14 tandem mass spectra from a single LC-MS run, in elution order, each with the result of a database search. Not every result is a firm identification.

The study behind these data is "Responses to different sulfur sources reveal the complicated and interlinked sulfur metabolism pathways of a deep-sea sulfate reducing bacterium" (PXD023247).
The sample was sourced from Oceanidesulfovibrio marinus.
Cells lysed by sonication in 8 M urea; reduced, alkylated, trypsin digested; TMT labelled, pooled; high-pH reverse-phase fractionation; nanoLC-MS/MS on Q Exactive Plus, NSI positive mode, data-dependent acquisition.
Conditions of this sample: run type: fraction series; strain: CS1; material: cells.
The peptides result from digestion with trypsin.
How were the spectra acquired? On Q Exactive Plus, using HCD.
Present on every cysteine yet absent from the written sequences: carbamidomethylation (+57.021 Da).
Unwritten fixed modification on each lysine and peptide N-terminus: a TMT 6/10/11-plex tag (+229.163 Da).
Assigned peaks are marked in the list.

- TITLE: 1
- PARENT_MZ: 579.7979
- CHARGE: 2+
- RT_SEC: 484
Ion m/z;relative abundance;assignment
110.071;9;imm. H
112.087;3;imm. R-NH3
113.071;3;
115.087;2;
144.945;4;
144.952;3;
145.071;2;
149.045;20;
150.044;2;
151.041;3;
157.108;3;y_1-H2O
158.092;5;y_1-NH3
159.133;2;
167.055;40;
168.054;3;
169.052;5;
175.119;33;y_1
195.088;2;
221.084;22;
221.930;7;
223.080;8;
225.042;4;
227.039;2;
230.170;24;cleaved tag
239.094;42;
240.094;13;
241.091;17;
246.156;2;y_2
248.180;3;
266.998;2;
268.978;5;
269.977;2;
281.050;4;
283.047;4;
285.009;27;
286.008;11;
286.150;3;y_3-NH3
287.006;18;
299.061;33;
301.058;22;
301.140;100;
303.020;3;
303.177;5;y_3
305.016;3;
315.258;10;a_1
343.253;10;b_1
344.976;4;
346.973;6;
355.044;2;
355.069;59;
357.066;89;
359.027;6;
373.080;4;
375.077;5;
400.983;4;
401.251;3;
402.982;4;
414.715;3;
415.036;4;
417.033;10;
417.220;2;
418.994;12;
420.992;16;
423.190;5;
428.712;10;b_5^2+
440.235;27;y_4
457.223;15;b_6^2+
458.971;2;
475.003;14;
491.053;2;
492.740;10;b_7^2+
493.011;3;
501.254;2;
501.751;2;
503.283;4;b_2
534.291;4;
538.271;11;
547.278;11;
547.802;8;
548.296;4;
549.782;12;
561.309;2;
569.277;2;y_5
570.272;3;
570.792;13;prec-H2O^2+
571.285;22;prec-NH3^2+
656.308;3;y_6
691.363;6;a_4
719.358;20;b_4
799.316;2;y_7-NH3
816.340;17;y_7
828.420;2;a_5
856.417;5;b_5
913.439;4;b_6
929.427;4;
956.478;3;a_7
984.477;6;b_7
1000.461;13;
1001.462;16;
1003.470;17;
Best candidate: ICSEHGAR (confidence 0.99)
Elemental formula: C44[13C]4H80N15[15N]O15S | Explained intensity: 26% | Cleavages seen: 7 of 7 | Taxon: Oceanidesulfovibrio marinus | Observed mass: 1157.581 Da | Order taken from the database: none

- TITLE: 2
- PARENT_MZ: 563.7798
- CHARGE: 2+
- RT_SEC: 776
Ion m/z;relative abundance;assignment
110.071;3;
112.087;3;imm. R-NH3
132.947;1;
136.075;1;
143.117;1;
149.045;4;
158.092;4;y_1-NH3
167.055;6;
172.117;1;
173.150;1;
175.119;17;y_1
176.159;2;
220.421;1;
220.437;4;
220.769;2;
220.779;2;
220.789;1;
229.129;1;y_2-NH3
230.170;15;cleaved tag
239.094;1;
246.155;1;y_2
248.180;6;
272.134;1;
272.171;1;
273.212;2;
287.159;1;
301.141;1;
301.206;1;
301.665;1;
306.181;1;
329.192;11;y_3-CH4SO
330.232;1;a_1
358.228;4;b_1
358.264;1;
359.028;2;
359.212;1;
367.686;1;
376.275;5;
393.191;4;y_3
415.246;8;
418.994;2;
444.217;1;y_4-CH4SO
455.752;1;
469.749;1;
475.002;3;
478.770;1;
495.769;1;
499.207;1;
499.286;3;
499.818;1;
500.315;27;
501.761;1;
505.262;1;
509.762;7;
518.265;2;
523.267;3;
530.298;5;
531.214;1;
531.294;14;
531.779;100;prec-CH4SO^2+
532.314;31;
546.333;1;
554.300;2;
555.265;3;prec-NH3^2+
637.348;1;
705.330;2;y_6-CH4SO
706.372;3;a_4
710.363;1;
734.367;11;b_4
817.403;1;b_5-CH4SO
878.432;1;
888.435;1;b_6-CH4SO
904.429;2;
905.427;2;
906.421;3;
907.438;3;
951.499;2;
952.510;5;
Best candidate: QFNDM(ox)AR (confidence 0.90)
Elemental formula: C44[13C]4H76N13[15N]O15S | Explained intensity: 48% | Cleavages seen: 4 of 6 | Taxon: Oceanidesulfovibrio marinus | Observed mass: 1125.545 Da | Order taken from the database: F2-D4

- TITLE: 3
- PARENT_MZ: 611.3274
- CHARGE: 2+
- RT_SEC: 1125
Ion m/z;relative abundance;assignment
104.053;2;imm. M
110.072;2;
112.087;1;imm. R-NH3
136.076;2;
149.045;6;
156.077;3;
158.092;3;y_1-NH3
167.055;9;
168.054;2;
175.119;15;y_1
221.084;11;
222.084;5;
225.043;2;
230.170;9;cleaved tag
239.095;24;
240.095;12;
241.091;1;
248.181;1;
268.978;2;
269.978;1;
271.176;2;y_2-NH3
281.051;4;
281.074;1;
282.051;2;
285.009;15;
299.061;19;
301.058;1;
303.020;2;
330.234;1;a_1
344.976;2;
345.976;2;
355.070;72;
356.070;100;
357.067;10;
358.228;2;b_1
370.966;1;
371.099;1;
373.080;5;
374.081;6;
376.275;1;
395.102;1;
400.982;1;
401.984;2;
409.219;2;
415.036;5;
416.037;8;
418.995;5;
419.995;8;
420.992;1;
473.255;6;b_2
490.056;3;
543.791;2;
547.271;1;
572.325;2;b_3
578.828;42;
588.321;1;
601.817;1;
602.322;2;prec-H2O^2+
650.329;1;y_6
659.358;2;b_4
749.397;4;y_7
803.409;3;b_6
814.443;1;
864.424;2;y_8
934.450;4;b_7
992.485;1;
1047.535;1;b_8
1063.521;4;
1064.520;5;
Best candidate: QDVSGSMIR (confidence 0.90)
Elemental formula: C47[13C]4H89N14[15N]O17S | Explained intensity: 13% | Cleavages seen: 7 of 8 | Taxon: Oceanidesulfovibrio marinus | Observed mass: 1220.640 Da | Order taken from the database: G5-S6

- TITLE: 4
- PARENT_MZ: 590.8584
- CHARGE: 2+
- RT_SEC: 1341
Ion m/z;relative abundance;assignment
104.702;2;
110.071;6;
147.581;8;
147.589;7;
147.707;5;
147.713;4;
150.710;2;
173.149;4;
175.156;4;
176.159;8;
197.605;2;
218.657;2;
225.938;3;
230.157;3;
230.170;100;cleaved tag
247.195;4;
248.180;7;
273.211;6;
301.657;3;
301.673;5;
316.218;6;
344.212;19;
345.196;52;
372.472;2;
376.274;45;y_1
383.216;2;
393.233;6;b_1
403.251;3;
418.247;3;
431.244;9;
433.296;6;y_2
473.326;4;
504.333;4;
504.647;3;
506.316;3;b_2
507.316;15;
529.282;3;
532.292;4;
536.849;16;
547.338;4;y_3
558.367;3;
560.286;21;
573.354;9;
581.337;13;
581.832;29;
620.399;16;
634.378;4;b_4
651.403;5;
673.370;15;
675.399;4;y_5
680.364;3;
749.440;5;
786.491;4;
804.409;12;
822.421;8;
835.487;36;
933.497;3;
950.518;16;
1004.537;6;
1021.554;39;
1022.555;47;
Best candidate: YLGANGK (confidence 0.90)
Elemental formula: C48[13C]8H91N11[15N]2O14 | Explained intensity: 25% | Cleavages seen: 5 of 6 | Taxon: Oceanidesulfovibrio marinus | Observed mass: 1179.702 Da | Order taken from the database: G3-A4

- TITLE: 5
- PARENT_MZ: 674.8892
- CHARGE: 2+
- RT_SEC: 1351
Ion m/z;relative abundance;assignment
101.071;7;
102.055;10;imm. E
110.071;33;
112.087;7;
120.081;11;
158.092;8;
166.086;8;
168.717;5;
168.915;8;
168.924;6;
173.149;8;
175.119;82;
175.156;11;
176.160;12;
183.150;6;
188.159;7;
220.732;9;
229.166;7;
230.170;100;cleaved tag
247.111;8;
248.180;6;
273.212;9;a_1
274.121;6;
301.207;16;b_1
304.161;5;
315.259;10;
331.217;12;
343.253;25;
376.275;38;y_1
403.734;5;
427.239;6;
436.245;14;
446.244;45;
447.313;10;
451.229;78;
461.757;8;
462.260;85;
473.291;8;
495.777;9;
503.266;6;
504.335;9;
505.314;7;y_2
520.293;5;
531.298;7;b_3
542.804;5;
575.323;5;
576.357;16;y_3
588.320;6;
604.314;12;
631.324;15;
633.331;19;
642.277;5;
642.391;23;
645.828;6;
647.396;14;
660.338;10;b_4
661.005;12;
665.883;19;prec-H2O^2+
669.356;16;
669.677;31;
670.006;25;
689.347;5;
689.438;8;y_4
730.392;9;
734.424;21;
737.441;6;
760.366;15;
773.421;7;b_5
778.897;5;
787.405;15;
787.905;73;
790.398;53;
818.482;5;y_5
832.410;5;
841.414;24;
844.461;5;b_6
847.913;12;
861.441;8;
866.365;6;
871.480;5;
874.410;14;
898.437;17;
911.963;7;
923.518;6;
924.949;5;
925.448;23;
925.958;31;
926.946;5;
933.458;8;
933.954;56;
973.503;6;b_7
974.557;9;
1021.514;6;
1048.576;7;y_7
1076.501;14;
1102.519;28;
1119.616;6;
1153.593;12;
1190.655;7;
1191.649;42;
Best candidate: ATEELAEK (confidence 0.90)
Elemental formula: C53[13C]8H103N11[15N]2O20 | Explained intensity: 17% | Cleavages seen: 6 of 7 | Observed mass: 1347.764 Da | Order taken from the database: T2-E3
Probably mixed in: TDGQENIDKDFER/3 at m/z 675.68, with y_1 175.119, y_2 304.161, b_2 446.244, y_3 451.229, b_3 503.266, b_4 631.324, b_5 760.366, b_6 874.410, y_5 923.518, b_8 1102.519

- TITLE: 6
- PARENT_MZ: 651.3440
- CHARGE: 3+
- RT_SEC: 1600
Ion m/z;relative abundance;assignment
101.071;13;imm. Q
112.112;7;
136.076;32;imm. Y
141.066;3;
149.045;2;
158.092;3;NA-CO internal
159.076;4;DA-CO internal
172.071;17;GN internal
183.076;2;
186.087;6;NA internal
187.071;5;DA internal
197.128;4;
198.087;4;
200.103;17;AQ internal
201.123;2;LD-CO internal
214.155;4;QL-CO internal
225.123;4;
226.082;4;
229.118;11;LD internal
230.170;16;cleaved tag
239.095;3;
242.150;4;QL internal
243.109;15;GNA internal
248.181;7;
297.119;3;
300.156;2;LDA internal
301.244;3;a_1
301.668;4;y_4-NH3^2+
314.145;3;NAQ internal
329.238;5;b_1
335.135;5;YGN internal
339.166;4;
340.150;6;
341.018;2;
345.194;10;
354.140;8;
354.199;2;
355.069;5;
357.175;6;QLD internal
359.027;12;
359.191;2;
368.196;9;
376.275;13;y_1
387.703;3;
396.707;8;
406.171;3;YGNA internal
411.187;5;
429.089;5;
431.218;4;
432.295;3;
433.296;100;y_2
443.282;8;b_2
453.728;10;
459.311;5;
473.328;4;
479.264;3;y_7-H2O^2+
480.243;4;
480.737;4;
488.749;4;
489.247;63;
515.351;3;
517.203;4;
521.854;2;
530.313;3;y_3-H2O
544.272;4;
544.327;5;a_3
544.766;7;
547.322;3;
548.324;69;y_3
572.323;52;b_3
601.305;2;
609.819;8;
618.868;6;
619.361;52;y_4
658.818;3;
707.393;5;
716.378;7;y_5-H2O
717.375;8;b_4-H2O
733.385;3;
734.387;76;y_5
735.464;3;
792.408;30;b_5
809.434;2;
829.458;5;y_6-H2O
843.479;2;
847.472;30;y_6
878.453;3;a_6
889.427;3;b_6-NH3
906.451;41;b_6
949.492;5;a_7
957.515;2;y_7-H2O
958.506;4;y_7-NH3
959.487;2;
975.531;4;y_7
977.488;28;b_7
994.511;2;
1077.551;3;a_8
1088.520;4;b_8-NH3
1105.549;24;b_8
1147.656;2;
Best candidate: VNEYGNAQLDADGK (confidence 0.99)
Elemental formula: C78[13C]8H136N20[15N]2O29 | Explained intensity: 72% | Cleavages seen: 12 of 13 | Observed mass: 1951.010 Da | Order taken from the database: Y4-G5

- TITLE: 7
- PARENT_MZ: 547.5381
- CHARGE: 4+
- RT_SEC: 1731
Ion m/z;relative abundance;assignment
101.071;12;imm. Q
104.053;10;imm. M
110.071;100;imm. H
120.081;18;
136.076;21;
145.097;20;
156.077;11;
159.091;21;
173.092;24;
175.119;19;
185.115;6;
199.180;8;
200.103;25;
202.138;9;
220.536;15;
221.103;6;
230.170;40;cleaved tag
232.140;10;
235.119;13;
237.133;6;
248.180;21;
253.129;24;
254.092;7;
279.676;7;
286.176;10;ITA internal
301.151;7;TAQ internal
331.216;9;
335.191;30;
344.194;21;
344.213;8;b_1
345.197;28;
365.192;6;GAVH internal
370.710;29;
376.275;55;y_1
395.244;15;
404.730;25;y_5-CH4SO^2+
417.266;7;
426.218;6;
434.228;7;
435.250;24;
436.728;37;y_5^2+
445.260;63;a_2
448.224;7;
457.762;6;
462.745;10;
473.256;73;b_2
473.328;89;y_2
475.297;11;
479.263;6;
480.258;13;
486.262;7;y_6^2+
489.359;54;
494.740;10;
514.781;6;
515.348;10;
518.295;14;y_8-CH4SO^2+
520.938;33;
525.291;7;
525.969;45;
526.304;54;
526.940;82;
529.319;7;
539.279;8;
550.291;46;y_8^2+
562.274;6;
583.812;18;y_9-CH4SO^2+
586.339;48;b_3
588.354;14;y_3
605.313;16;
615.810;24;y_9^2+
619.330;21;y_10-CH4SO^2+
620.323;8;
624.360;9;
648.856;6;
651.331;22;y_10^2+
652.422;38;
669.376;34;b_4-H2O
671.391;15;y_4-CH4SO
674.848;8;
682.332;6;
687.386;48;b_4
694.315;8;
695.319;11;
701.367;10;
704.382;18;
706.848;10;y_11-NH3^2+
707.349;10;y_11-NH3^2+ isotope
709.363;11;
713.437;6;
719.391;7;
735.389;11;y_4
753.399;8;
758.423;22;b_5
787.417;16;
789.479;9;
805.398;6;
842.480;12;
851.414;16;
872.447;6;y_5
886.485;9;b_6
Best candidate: NEITAQAMGAVHM(ox)DPK (confidence 0.99)
Elemental formula: C87[13C]8H157N23[15N]2O29S2 | Explained intensity: 46% | Cleavages seen: 14 of 15 | Taxon: Oceanidesulfovibrio marinus | Observed mass: 2186.123 Da | Order taken from the database: G9-A10

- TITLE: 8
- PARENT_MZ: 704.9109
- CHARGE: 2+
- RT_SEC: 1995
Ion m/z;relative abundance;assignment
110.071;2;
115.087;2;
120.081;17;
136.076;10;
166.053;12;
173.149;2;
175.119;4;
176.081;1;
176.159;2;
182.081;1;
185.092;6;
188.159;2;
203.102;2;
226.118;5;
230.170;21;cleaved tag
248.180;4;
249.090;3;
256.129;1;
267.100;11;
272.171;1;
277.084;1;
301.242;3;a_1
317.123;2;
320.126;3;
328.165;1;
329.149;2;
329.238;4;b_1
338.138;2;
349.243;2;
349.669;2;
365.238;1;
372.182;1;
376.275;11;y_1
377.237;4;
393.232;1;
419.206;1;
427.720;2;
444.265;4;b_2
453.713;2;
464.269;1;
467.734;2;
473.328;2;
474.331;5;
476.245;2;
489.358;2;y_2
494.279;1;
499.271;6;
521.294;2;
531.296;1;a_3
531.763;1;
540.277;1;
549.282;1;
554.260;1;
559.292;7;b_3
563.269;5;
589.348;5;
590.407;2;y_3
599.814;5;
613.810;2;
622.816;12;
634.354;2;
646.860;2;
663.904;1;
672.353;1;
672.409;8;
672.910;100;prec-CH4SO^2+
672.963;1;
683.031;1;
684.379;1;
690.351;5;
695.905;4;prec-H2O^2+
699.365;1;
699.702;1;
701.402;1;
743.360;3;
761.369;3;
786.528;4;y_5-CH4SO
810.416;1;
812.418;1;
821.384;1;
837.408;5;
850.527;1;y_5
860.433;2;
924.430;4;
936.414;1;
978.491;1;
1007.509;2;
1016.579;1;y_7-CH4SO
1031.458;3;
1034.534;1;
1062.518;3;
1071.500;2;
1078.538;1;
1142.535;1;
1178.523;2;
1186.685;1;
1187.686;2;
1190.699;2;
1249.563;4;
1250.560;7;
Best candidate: VDDM(ox)ITIK (confidence 0.90)
Elemental formula: C56[13C]8H111N11[15N]2O19S | Explained intensity: 40% | Cleavages seen: 6 of 7 | Observed mass: 1407.807 Da | Order taken from the database: M4-I5

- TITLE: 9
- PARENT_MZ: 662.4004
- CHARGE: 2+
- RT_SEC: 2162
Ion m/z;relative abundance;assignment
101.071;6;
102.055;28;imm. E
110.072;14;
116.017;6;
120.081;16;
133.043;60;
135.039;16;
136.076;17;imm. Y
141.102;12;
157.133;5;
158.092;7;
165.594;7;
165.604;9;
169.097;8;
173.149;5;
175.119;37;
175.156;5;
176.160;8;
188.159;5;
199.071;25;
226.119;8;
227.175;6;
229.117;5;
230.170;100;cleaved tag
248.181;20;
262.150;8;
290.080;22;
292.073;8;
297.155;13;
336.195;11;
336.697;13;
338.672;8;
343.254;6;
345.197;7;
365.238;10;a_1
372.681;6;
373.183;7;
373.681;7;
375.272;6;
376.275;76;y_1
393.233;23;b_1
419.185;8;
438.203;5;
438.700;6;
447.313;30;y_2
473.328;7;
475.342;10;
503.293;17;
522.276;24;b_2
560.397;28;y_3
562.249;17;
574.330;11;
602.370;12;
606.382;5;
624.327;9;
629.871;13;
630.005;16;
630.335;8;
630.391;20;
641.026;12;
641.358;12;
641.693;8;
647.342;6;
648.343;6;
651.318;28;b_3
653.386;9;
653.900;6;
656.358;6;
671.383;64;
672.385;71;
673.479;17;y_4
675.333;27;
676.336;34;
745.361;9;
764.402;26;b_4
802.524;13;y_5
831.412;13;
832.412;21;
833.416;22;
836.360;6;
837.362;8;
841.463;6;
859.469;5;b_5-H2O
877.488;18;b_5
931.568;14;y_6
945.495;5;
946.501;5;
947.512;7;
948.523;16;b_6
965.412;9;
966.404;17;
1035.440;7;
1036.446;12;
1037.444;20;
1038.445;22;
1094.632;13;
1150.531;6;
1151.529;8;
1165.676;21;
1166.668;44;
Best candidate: YEEILAK (confidence 0.99)
Elemental formula: C56[13C]8H104N10[15N]2O17 | Explained intensity: 30% | Cleavages seen: 6 of 6 | Taxon: Oceanidesulfovibrio marinus | Observed mass: 1322.786 Da | Order taken from the database: none

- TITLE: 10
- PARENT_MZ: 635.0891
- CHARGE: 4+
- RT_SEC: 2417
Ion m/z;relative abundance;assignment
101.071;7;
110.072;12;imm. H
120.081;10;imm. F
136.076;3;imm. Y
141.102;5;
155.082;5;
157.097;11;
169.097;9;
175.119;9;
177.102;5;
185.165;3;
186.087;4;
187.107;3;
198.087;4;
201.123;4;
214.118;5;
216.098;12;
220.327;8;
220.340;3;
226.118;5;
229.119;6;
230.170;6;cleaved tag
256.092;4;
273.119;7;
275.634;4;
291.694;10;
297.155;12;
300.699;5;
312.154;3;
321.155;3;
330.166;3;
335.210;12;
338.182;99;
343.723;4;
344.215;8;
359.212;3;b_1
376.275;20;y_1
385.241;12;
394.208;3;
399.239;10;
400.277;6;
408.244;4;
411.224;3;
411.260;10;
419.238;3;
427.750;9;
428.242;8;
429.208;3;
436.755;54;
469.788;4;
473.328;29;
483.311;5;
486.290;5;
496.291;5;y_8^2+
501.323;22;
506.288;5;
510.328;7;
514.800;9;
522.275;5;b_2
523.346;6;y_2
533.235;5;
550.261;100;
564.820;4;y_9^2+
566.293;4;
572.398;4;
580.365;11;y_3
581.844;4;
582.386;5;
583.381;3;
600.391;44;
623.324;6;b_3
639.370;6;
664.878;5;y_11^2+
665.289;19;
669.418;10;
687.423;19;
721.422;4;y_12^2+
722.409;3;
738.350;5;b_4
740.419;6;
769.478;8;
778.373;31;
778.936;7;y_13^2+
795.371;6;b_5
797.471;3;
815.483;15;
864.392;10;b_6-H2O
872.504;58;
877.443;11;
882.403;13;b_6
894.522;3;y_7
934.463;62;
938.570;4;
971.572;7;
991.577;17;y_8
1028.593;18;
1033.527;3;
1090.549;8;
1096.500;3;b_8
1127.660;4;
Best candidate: EYTDGSVDITVHPGGSLGFK (confidence 0.90)
Elemental formula: C108[13C]8H179N25[15N]2O36 | Explained intensity: 15% | Cleavages seen: 15 of 19 | Taxon: Oceanidesulfovibrio marinus | Observed mass: 2536.327 Da | Order taken from the database: T10-V11, G14-L17
Probably mixed in: GLTVSQGVGVIDPDYR/3 at m/z 635.68, with y_1 175.119, y_2 338.182, b_2 400.277, b_3 501.323, y_4 550.261, b_4 600.391, y_5 665.289, b_5 687.423, y_6 778.373, b_6 815.483, b_7 872.504, y_7 877.443, y_8 934.463, b_8 971.572, b_9 1028.593, y_9 1033.527, y_10 1090.549, b_10 1127.660

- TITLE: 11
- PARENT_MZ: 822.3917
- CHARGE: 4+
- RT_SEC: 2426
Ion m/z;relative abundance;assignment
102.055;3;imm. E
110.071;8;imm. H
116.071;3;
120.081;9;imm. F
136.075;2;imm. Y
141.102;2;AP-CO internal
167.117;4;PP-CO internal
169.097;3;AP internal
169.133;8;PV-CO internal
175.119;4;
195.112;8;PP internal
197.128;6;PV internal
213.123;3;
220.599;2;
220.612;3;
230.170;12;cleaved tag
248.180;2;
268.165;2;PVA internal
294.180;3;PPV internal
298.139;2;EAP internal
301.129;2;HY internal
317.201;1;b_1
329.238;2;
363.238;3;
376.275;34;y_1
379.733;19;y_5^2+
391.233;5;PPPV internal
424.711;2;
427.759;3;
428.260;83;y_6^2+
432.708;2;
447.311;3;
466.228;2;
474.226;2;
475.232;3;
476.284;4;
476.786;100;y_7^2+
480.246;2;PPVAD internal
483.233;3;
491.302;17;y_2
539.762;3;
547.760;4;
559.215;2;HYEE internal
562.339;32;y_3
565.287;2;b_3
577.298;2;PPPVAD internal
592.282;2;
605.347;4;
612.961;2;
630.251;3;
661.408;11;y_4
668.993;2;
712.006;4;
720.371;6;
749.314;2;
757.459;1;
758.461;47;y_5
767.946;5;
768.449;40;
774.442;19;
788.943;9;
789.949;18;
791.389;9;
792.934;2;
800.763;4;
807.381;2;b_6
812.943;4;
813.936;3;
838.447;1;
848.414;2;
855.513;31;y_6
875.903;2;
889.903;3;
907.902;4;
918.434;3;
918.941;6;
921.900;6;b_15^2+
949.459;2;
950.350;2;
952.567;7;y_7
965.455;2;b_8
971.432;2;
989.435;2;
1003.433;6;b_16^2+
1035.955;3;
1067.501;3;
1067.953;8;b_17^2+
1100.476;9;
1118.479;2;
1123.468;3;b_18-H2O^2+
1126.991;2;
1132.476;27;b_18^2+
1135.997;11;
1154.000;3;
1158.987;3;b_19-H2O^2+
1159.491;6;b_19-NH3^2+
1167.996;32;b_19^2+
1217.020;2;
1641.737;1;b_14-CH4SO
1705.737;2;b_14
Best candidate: SM(ox)TGGQGTFAMEFDHYEEAPPPVADK (confidence 0.50); SMTGGQGTFAM(ox)EFDHYEEAPPPVADK (confidence 0.50)
Same sequence; the site is what is uncertain.
Taxon: Oceanidesulfovibrio marinus | Observed mass: 3285.538 Da

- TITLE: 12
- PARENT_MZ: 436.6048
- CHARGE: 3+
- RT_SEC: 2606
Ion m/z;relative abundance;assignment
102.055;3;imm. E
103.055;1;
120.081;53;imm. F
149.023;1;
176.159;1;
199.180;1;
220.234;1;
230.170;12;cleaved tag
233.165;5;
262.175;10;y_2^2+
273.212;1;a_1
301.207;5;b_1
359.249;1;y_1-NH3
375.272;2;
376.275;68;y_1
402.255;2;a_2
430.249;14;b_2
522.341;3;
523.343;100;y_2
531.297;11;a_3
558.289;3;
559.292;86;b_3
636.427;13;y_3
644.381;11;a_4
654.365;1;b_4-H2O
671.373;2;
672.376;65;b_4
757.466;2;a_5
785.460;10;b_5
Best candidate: AEELLFK (confidence 0.99)
Elemental formula: C56[13C]8H104N10[15N]2O16 | Explained intensity: 95% | Cleavages seen: 6 of 6 | Observed mass: 1306.793 Da | Order taken from the database: none

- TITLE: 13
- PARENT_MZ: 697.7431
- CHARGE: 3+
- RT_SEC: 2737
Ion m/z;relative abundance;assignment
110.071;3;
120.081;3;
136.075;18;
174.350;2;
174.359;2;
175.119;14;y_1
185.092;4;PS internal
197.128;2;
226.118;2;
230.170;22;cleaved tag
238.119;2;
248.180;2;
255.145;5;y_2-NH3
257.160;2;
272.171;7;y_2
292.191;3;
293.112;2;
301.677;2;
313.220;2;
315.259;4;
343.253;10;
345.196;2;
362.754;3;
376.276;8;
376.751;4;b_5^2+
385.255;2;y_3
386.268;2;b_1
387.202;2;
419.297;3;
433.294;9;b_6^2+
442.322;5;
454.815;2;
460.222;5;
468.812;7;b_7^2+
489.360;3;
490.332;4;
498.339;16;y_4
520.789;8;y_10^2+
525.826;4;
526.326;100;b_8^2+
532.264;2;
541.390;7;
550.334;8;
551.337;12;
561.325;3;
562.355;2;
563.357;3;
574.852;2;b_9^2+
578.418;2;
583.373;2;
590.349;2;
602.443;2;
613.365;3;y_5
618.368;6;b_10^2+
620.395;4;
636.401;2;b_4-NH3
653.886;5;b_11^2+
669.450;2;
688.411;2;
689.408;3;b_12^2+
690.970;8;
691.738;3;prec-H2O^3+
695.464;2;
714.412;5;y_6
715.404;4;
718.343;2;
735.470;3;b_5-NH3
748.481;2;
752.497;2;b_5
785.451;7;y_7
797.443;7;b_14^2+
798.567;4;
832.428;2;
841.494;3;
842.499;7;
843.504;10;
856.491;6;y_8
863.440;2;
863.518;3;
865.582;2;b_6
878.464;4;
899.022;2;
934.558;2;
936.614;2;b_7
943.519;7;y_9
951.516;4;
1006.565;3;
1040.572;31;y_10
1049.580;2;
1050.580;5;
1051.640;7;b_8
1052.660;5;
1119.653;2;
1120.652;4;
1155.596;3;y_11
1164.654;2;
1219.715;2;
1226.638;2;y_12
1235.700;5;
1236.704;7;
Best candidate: RPGLVLADPSAATDLLPR (confidence 0.99)
Elemental formula: C90[13C]4H160N25[15N]O27 | Explained intensity: 55% | Cleavages seen: 14 of 17 | Observed mass: 2090.207 Da | Order taken from the database: P2-V5

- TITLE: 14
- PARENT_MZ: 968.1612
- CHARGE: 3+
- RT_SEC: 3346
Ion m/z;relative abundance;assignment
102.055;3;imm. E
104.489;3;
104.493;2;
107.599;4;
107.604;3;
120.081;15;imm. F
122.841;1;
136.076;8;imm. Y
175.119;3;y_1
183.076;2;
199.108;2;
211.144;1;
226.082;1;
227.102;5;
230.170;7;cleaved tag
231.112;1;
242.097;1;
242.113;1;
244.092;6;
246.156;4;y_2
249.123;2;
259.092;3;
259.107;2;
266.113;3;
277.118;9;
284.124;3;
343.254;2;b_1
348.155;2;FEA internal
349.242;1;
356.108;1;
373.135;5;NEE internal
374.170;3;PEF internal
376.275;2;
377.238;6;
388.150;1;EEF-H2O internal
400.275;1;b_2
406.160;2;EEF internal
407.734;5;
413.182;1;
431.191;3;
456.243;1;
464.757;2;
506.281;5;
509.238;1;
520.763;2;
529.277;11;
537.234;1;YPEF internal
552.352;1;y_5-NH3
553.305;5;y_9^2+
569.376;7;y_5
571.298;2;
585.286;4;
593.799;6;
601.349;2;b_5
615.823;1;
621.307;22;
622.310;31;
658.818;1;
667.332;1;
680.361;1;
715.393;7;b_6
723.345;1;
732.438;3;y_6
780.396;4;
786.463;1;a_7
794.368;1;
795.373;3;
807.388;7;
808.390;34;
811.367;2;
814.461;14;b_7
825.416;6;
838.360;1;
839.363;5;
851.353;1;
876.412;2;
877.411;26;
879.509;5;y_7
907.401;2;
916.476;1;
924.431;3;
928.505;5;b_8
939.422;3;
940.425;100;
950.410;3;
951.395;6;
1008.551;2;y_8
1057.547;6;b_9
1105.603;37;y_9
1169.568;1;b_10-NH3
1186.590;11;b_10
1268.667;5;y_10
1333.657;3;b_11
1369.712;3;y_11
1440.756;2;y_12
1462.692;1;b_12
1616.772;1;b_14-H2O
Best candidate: LGGGSNVNEEFEATYPEFYPLIAR (confidence 0.90)
Elemental formula: C130[13C]4H197N30[15N]O41 | Explained intensity: 32% | Cleavages seen: 19 of 23 | Taxon: Oceanidesulfovibrio marinus | Observed mass: 2901.462 Da | Order taken from the database: G3-S5, P20-I22